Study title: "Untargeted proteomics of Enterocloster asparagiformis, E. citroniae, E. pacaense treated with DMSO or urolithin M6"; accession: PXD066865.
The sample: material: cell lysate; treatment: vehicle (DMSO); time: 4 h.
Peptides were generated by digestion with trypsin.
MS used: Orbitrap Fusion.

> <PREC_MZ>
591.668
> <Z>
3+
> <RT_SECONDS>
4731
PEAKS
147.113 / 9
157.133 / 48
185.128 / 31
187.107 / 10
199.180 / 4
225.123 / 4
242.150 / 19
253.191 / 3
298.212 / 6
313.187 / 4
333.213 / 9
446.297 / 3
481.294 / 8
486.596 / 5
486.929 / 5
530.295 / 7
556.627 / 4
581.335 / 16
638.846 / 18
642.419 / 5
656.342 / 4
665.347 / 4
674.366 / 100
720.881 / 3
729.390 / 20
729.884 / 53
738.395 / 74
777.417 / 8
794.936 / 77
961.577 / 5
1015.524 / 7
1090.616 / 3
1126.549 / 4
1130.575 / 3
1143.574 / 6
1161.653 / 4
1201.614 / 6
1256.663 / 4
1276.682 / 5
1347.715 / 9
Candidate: ALLQADAEYRPVLK(cm)K (medium, 70%)
Annotation: y(1) 147.113 | a(2) 157.133 | b(2) 185.128 | internal-LQ 242.150 | b(3) 298.212 | internal-LQA 313.187 | y(2) 333.213 | y(3) 446.297 | y(7)^2 481.294 | y(13)^3 530.295 | y(9)^2 581.335 | y(10)^2 638.846 | y(5) 642.419 | y(11)^2 674.366 | y(12)-H2O^2 729.390 | y(12)-NH3^2 729.884 | y(12)^2 738.395 | y(13)^2 794.936 | y(7) 961.577 | y(8) 1090.616 | y(9) 1161.653 | y(10) 1276.682 | y(11) 1347.715